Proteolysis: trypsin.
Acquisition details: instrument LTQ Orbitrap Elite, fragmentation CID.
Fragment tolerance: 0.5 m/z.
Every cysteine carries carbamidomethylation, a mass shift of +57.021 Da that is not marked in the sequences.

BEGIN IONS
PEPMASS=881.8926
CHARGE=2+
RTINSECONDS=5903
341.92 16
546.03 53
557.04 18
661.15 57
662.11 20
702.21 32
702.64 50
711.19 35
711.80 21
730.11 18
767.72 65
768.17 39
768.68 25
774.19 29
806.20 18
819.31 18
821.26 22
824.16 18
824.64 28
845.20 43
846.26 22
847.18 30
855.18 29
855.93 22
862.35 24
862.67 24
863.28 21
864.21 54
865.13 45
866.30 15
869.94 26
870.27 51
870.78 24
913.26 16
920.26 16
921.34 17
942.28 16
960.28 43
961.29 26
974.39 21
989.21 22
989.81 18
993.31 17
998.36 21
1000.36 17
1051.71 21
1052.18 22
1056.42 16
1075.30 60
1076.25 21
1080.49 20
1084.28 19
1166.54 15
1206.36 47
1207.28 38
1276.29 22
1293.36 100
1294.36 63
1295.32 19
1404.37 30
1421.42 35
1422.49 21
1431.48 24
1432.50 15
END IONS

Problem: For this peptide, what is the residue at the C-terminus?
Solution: K, that is, lysine.

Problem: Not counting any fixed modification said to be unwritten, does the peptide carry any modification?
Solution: The answer is no.

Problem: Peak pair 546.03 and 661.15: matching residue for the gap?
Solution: The observed gap, 115.12, agrees with the residue mass of aspartate (D), 115.03.

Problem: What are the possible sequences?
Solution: DLIQSMDDAIDMMHK [firm, 99%]

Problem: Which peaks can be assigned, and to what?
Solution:
b3	341.92
y4	546.03
b5	557.04
y5	661.15
y5 isotope	662.11
y12++	711.19
y13++	767.72
y6	774.19
y14++	824.16
y7	845.20
y7 isotope	846.26
y8-H2O	942.28
y8	960.28
y8 isotope	961.29
b9	989.21
y9	1075.30
y9 isotope	1076.25
b10-H2O	1084.28
y10	1206.36
y10 isotope	1207.28
y11	1293.36
y11 isotope	1294.36
y12-NH3	1404.37
y12	1421.42
y12 isotope	1422.49

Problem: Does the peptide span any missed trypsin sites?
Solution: Count: 0.

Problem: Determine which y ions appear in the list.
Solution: y4, y5, y6, y7, y8, y9, y10, y11, y12, y13 and y14.

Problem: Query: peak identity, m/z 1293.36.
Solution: The identity of the m/z 1293.36 peak is y11: the last 11 residues (SMDDAIDMMHK), charge 1+.